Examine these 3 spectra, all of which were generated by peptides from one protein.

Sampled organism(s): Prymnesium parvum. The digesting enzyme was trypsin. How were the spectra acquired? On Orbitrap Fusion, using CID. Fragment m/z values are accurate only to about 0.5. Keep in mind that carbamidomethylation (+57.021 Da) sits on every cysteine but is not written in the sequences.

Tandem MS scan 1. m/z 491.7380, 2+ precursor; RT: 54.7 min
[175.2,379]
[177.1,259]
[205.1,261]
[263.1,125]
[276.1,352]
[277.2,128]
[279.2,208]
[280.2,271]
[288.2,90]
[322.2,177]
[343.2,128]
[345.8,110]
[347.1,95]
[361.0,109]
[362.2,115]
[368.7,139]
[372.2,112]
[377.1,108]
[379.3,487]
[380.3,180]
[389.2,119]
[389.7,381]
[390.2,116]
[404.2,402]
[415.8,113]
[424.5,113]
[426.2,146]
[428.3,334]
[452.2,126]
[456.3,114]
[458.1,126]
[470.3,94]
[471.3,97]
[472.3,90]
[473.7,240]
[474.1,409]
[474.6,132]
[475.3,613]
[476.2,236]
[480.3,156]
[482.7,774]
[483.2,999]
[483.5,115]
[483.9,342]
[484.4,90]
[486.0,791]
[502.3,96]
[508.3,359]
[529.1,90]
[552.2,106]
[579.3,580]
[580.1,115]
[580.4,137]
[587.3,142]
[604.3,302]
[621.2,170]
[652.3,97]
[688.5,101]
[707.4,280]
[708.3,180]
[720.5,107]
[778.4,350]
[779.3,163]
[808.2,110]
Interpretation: GFAQAEGFR (secure, 99%)
Peak assignments:
175.2 y1
322.2 y2
379.3 y3
508.3 y4
579.3 y5
707.4 y6
778.4 y7
389.7 y7++
205.1 b2
276.1 b3
404.2 b4
475.3 b5
604.3 b6
362.2 y3-NH3
587.3 b6-NH3
177.1 a2
482.7 parent-H2O++
380.3 y3 M+1
476.2 b5 M+1
779.3 y7 M+1

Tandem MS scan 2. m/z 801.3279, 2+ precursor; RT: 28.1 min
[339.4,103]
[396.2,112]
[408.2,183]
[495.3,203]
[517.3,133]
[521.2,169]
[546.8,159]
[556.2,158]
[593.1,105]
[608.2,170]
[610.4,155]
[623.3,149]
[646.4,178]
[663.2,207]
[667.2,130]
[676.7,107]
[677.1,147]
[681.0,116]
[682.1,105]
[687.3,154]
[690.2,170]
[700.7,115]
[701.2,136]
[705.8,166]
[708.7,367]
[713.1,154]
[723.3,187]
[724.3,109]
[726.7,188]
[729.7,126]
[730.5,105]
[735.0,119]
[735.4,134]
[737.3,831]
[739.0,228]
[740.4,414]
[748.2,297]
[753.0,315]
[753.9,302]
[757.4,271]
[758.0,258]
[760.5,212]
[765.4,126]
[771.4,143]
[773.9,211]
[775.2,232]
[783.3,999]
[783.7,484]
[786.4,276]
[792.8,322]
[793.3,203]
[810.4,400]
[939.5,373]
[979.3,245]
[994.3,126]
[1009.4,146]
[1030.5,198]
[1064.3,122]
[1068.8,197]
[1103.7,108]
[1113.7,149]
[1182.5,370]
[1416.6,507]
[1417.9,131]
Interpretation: GQSFNEESDSTDSAK (secure, 99%)
Peak assignments:
521.2 y5
723.3 y7
810.4 y8
939.5 y9
1182.5 y11
1416.6 y13
708.7 y13++
663.2 b6
994.3 b9
517.3 b5-NH3
724.3 y7 M+1

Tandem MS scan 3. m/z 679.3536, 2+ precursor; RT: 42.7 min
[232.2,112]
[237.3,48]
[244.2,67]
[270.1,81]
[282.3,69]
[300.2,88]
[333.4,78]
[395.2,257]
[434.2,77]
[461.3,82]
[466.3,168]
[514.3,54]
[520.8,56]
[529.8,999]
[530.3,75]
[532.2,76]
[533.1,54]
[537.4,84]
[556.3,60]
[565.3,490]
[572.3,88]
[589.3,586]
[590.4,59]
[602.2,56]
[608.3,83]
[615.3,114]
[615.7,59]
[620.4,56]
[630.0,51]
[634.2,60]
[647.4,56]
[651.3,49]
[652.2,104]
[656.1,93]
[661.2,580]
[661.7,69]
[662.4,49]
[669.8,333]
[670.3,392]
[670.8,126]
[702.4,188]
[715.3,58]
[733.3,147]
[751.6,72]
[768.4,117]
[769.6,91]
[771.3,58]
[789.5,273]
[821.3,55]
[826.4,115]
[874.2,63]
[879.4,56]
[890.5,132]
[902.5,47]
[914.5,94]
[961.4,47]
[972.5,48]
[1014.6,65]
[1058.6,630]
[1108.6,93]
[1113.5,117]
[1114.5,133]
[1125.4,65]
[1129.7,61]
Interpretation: EVAPATSIGAQTGR (secure, 99%)
Peak assignments:
232.2 y2
461.3 y4
532.2 y5
589.3 y6
702.4 y7
789.5 y8
395.2 y8++
890.5 y9
1058.6 y11
529.8 y11++
1129.7 y12
565.3 y12++
300.2 b3
826.4 b9
514.3 y5-H2O
572.3 y6-NH3
282.3 b3-H2O
879.4 b10-H2O
1108.6 b12-H2O
670.3 parent-H2O++
590.4 y6 M+1

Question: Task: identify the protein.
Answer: PDZ domain-containing protein (AB1Y20_012780, A0AB34IKC4).